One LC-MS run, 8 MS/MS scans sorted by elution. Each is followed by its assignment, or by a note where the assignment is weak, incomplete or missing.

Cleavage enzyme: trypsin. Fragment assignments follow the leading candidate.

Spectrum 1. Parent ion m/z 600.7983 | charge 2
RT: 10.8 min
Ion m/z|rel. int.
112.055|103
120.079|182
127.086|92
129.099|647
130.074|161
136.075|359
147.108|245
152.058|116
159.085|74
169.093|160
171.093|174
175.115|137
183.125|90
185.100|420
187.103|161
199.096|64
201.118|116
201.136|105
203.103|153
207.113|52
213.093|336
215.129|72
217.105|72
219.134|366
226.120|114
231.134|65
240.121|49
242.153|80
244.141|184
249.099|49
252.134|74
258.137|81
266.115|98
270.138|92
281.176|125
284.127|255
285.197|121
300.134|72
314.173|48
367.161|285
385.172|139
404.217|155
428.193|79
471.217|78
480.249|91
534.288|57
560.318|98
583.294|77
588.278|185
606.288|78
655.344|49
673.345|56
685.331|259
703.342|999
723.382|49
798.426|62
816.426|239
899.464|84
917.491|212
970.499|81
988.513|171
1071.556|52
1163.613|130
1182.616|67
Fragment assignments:
y4: 404.217
y5 +W(ox): 606.288
y6 +P: 703.342
y7 +L: 816.426
y9 +AT: 988.513
b3 +DPA: 284.127
b4 +T: 385.172
y5-18: 588.278
y6-18: 685.331
y7-18: 798.426
y8-18: 899.464
y9-18: 970.499
y10-18^2: 534.288
b3-18: 266.115
b4-18: 367.161
b5-18: 480.249
internal PW(ox)GA: 428.193
Peptide: DPATLPW(ox)GAEK
ID confidence: 65%
Alternative assignments: DPATLP(ox)WGAEK, probability 10%
Too few site-determining ions to place the modification firmly.

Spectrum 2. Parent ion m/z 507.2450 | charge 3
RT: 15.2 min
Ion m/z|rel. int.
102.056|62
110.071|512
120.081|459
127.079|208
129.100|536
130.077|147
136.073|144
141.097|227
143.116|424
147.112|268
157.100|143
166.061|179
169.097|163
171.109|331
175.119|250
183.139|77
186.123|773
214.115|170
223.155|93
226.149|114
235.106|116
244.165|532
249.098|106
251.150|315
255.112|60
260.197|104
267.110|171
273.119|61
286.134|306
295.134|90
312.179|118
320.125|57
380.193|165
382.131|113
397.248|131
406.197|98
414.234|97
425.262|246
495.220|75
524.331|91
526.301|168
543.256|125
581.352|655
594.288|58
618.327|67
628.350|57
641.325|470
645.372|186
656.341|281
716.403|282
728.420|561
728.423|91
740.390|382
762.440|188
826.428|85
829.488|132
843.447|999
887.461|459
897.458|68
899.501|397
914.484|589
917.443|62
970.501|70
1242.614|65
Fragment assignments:
y1 +K: 147.112
y2 +L: 260.197
y4 +EH: 526.301
y5 +D: 641.325
y6 +V: 740.390
y7 +F: 887.461
b2 +NV: 214.115
y8-64: 970.501
y11-64: 1242.614
a2: 186.123
internal GNT: 273.119
internal EHL: 380.193
internal DEHL: 495.220
imm. E: 102.056
imm. H: 110.071
imm. F: 120.081
Peptide: NVGNTM(ox)FVDEHLK
ID confidence: 99%
Theoretical neutral mass: 1518.7137 Da
Error: -0.3 ppm
Backbone bonds with an ion: 7 of 12

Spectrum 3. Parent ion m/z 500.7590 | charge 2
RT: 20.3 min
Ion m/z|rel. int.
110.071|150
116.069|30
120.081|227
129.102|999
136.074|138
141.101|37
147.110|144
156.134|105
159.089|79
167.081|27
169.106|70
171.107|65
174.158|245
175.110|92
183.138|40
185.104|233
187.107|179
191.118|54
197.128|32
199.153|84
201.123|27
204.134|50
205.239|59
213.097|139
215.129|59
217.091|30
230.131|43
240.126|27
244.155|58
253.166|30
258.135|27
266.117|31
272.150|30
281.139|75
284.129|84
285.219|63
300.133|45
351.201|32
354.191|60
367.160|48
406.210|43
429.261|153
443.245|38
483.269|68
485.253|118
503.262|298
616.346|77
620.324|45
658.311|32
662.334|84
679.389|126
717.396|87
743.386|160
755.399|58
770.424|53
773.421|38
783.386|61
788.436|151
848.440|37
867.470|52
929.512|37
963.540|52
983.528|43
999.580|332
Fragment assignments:
y2 +GK: 204.134
y3 +W(ox): 406.210
y4 +P: 503.262
y5 +L: 616.346
y6 +T: 717.396
y7 +A: 788.436
y8^2 +P: 443.245
y1-18: 129.102
y2-17: 187.107
y4-18: 485.253
y7-18: 770.424
y8-18: 867.470
b3-18: 266.117
b4-18: 367.160
imm. W: 159.089
Peptide: DPATLPW(ox)GK
ID confidence: 70%
Alternative assignments: DPATLP(ox)WGK, probability 5%
Too few site-determining ions to place the modification firmly.

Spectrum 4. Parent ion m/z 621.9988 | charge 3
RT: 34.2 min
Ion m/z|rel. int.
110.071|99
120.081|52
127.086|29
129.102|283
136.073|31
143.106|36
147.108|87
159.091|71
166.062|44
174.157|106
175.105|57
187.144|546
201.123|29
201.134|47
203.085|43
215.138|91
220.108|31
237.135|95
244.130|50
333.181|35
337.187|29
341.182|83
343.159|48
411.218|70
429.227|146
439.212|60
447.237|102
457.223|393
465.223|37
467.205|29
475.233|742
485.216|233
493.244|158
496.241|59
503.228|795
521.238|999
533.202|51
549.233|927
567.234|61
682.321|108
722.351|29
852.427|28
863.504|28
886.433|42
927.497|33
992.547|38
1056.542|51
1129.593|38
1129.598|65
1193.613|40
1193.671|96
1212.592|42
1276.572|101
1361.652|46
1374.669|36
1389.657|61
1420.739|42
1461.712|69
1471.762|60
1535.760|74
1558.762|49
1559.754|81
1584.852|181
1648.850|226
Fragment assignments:
y3^2 +LLK: 187.144
y8: 927.497
y9 +E: 1056.542
y10 +H: 1193.613
y12 +NI: 1420.739
y13 +D: 1535.760
y14 +L: 1648.850
b2 +TI: 215.138
y1-18: 129.102
y8-64: 863.504
y9-64: 992.547
y13-64: 1471.762
y14-64: 1584.852
b11-17: 1212.592
imm. H: 110.071
Peptide: TILDNIHEGHVNM(ox)LLK as its M+1 isotope
ID confidence: 55%

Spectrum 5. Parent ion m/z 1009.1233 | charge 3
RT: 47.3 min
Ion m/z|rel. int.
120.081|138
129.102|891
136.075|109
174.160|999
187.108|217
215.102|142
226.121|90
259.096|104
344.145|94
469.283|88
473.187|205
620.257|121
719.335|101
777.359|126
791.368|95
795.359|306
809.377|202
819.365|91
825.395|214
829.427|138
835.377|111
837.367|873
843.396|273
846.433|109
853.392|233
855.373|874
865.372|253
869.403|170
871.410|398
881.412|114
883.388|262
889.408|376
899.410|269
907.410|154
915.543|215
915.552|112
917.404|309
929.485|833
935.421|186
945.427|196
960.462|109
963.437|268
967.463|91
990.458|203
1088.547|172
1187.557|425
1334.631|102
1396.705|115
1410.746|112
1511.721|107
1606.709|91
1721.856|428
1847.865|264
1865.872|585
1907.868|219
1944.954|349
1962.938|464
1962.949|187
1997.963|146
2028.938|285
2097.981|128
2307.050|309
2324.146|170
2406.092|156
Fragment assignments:
y12: 1396.705
y13 +N(deam): 1511.721
y16 +PQE: 1865.872
y17 +Y: 2028.938
y19 +YD: 2307.050
y20 +V: 2406.092
b2 +DV: 215.102
b3 +E: 344.145
b4 +E: 473.187
b5 +F: 620.257
y1-18: 129.102
y16-18: 1847.865
a2: 187.108
imm. F: 120.081
imm. Y: 136.075
Peptide: DVEEFVYDYPQEN(deam)GNHTDTHFLNIK
ID confidence: 80%

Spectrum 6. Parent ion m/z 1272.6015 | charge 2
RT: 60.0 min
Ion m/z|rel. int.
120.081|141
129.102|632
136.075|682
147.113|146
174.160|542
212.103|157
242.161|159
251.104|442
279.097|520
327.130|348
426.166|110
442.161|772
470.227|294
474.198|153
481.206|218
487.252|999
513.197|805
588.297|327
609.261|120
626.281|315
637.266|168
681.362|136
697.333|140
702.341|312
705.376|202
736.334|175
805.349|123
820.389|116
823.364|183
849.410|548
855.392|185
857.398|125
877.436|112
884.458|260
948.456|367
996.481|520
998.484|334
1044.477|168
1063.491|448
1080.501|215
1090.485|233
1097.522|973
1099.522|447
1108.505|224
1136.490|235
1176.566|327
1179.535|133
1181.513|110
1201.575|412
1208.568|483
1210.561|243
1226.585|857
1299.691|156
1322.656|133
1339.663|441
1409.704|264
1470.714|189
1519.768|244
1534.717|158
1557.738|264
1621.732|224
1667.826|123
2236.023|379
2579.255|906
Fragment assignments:
y1 +K: 147.113
y4 +PNE: 487.252
y5 +T: 588.297
y6 +N: 702.341
y7 +F: 849.410
y8 +F: 996.481
y9 +T: 1097.522
y12 +ALQ: 1409.704
y1-18: 129.102
y4-17: 470.227
y9-17: 1080.501
y10-17: 1208.568
internal DYY: 442.161
internal DYYA: 513.197
imm. F: 120.081
imm. Y: 136.075
Peptide: FLDMGKDYYALQTFFNTPNEK as its M+2 isotope
ID confidence: 80%
Alternative assignments: FLDMGKDYYALQ(deam)TFFNTPNEK as its M+1 isotope, probability 5%
The extra dalton could be deamidation or an isotope peak.

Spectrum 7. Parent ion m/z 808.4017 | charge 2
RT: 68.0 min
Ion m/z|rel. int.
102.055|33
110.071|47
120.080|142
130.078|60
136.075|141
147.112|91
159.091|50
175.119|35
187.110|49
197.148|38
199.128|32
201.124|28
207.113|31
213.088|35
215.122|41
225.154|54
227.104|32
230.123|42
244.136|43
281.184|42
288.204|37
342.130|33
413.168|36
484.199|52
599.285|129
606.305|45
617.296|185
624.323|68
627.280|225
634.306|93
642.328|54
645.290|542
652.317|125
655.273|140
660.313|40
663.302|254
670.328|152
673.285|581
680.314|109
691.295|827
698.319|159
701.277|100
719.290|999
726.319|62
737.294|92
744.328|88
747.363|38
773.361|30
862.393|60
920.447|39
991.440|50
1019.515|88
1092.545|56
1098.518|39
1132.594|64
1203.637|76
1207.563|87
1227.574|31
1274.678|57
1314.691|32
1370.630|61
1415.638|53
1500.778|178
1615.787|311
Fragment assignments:
y1 +K: 147.112
y7: 920.447
y8 +V: 1019.515
y9 +I: 1132.594
y10 +A: 1203.637
y11 +A: 1274.678
y13 +PE: 1500.778
b2 +DP: 213.088
b3 +E: 342.130
b4 +A: 413.168
b5 +A: 484.199
b11: 1207.563
b12 +Y: 1370.630
imm. E: 102.055
imm. F: 120.080
imm. Y: 136.075
Peptide: DPEAAIVFINDYVK with a sodium ion in place of a proton (+21.982 Da) (unlocalised)
ID confidence: 75%

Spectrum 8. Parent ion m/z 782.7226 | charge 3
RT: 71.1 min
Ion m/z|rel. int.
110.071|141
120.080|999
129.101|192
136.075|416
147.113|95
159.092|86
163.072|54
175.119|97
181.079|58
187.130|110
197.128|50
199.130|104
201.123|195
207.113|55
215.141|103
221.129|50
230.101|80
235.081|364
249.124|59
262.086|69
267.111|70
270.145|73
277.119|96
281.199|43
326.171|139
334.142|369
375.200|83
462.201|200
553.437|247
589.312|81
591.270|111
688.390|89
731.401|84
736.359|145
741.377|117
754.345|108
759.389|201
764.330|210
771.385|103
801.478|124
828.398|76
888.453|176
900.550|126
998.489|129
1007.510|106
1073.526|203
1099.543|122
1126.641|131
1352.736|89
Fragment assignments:
y1 +K: 147.113
y5: 589.312
y6 +V: 688.390
y7 +I: 801.478
y8 +V: 900.550
y10 +PE: 1126.641
y13^2 +TFS: 731.401
b2 +NM(ox): 262.086
y1-18: 129.101
internal PEV: 326.171
imm. F: 120.080
imm. Y: 136.075
Peptide: NM(ox)LNTEYTFSPEVIVVDLDK as its M+3 isotope
ID confidence: 90%
Theoretical neutral mass: 2342.1352 Da
Backbone bonds with an ion: 8 of 19